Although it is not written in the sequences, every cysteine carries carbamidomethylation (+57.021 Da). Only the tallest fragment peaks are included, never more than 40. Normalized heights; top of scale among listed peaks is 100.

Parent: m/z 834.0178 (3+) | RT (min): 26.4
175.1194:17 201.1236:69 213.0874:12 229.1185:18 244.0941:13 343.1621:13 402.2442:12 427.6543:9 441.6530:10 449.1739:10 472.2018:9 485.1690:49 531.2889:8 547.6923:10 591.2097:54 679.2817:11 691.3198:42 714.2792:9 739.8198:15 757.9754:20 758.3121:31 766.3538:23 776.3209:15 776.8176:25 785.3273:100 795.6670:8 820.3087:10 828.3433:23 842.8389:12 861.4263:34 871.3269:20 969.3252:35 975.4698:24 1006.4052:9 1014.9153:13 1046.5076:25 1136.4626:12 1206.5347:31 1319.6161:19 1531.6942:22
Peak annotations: 175.1194 -> y1 | 201.1236 -> a2 | 213.0874 -> internal PD | 229.1185 -> b2 | 244.0941 -> internal NE | 343.1621 -> b3 | 402.2442 -> y3 | 472.2018 -> b4 | 531.2889 -> y4 | 691.3198 -> y5 | 757.9754 -> y19^3+ | 758.3121 -> y19^3+ M+1 | 766.3538 -> y13^2+ | 795.6670 -> y20^3+ | 828.3433 -> p-NH3^3+ | 842.8389 -> y14^2+ | 861.4263 -> y7 | 969.3252 -> b8 | 975.4698 -> y8 | 1006.4052 -> y17-NH3^2+ | 1014.9153 -> y17^2+ | 1046.5076 -> y9 | 1136.4626 -> y19^2+ | 1206.5347 -> y10 | 1319.6161 -> y11 | 1531.6942 -> y13
First choice: DINECALDPDICANGICENLR, carrying a potassium ion in place of a proton (+37.956 Da) at an undetermined site [fairly confident]
Neutral mass: 2499.032 Da

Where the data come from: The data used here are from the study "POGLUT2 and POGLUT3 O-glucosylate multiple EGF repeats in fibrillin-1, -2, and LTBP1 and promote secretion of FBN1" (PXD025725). Derived from Homo sapiens. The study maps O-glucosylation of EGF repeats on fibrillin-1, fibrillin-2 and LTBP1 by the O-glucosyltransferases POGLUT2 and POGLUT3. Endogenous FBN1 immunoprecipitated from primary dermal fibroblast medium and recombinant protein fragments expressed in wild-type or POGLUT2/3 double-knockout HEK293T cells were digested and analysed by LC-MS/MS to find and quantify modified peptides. Recorded for this sample: strain: HEK293T; material: recombinant protein purified from conditioned medium; genotype: wild type; protein: FBN2 N-terminal fragment. Proteins were digested with trypsin. Acquired on Q Exactive with HCD.